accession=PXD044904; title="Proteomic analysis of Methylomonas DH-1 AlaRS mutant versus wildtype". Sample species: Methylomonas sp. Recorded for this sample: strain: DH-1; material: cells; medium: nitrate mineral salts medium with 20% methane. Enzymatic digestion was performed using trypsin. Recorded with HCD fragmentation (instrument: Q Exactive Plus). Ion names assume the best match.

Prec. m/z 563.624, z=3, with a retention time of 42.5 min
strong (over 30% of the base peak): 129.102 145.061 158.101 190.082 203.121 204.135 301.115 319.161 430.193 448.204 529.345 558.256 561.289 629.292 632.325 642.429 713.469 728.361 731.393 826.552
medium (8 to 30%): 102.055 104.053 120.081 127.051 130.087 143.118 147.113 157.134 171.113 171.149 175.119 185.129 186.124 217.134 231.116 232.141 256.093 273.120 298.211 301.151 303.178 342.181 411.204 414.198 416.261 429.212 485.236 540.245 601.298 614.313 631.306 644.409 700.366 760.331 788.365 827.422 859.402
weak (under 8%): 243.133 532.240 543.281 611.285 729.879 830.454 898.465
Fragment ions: y1 +K = 147.11, y2 +G = 204.14, y3 +N[+0.9840] = 319.16, y4 +E = 448.20, y5 +L = 561.29, y6 +A = 632.33, y7 +V = 731.39, y8 +V = 830.45, y14 2+ = 729.88, b2 +MV = 231.12, b7 = 788.37, b8 +A = 859.40, y1-H2O = 129.10, y1-NH3 = 130.09, y2-H2O = 186.12, y3-H2O = 301.15, y4-H2O = 430.19, y5-H2O = 543.28, y6-H2O = 614.31, a2 = 203.12, int. PPF = 342.18, int. PPFS = 429.21, int. PFSEA = 532.24, int. PPFSE = 558.26, int. PPFSEA = 629.29, int. PFSEAV = 631.31, imm(E) = 102.06, imm(M) = 104.05, imm(F) = 120.08
Likeliest peptide: MVPPFSEAVVALEN[+0.9840]GK [99%]
PTMs: deamidation on N14
Chemical formula: C76H121N17O24S
Calculated monoisotopic mass: 1687.8491 Da
Explained intensity: 51%
Cleavages seen: 10 of 15
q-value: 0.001